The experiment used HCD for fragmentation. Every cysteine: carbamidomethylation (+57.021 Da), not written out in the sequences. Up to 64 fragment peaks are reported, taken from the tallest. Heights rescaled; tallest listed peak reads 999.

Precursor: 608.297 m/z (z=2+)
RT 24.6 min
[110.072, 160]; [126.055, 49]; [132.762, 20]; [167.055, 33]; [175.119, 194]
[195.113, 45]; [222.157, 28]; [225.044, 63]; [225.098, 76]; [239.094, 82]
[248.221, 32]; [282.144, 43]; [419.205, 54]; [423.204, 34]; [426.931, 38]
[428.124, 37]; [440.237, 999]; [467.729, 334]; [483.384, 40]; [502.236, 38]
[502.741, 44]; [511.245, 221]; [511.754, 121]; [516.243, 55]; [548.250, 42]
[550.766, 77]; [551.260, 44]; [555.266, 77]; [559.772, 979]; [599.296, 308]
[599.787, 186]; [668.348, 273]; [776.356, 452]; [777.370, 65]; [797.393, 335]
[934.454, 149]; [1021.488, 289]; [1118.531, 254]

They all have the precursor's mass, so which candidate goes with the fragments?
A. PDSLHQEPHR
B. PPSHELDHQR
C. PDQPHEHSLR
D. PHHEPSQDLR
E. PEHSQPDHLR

B, namely PPSHELDHQR.

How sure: 0.99
Fragment ions: H immonium at 110.072; y1 at 175.119; b2 at 195.113; SH internal at 225.098; b3 at 282.144; b4 at 419.205; y3-NH3 at 423.204; y3 at 440.237; y7(2+) at 467.729; y8-H2O(2+) at 502.236; y8-H2O(2+) 13C at 502.741; y8(2+) at 511.245; b5 at 548.250; y9-H2O(2+) at 550.766; y9-NH3(2+) at 551.260; y4 at 555.266; y9(2+) at 559.772; parent-H2O(2+) at 599.296; parent-NH3(2+) at 599.787; y5 at 668.348; b7 at 776.356; y6 at 797.393; y7 at 934.454; y8 at 1021.488; y9 at 1118.531